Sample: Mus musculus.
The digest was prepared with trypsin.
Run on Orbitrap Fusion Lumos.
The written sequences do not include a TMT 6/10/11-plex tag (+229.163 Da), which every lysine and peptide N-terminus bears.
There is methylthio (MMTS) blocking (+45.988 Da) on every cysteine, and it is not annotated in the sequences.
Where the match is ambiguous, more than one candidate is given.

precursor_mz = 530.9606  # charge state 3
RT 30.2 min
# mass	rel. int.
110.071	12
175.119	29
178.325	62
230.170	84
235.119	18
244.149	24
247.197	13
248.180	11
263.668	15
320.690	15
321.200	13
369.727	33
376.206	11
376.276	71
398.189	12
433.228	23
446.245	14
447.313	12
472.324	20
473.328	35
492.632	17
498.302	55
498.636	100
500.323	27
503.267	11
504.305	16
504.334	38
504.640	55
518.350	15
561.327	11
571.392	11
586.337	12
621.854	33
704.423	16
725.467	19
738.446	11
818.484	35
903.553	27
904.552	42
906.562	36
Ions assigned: y1 +R 175.119 | y4 +VVV 472.324 | y5 +V 571.392 | y7 +GP 725.467 | b5²⁺ 398.189 | b3-H3PO4²⁺ 263.668 | b4-H3PO4²⁺ 320.690 | prec-H3PO4³⁺ 498.302 | cleaved tag 230.170
Putative IDs:
#1 RAS(+79.97)NGAGPVVVVR (very strong)
Modifications: phosphorylation on S3 | Chemical formula: C62[13C]4H117N21[15N]O21P | Calculated mass: 1589.8606 Da | Error: -0.4 ppm | Backbone bonds with an ion: 5 of 12 | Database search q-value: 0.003 | Order not shown by the fragments: R1-G5, G7-P8